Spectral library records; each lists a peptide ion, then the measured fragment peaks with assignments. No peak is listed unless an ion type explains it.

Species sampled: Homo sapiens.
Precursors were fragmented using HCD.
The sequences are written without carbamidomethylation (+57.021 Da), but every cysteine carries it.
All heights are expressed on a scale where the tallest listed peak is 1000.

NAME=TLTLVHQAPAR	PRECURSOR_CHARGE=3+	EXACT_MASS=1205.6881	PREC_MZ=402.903
Product m/z	Int.	Annotation
158.092	28	y1-NH3
175.119	198	y1
187.144	1000	a2
197.128	34	b2-H2O
209.139	17	int. VH-CO
215.139	252	b2
237.134	61	int. VH
246.155	16	y2
266.124	56	int. HQ
314.207	22	int. TLV
316.186	16	b3
326.182	56	y3-NH3
337.163	35	int. HQA
340.185	358	y6^2
343.209	129	y3
350.218	16	int. LVH
365.193	31	int. VHQ
368.193	12	int. QAPA
389.720	97	y7^2
397.219	22	y4-NH3
414.246	219	y4
446.258	34	y8^2
451.265	30	int. TLVH
496.784	82	y9^2
525.277	60	y5-NH3
542.304	401	y5
662.339	25	y6-NH3
679.363	332	y6
778.431	149	y7
891.516	21	y8
$$$$
Confidence: 99%

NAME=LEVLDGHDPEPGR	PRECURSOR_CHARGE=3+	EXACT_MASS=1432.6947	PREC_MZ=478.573
Product m/z	Int.	Annotation
102.055	166	immonium E
110.072	198	immonium H
112.087	22	immonium R-NH3
158.093	29	y1-NH3
167.093	15	int. GH-CO
175.119	261	y1
185.164	177	int. VL-CO
195.088	59	int. GH
201.123	177	int. EV-CO
213.160	54	int. VL
215.139	575	a2
227.104	17	int. PE
229.119	26	int. EV
232.138	20	y2
243.134	439	b2
253.094	36	int. HD
310.116	104	int. DGH
329.193	402	y3
342.204	20	b3
404.191	89	y7^2
423.198	26	int. LDGH
425.141	112	int. DGHD
432.701	109	y8^2
490.215	216	y9^2
546.757	295	y10^2
555.289	1000	y5
596.291	396	y11^2
651.808	89	y12-H2O^2
660.811	112	y12^2
670.314	189	y6
864.396	58	y8
979.417	98	y9
$$$$
Confidence: 99%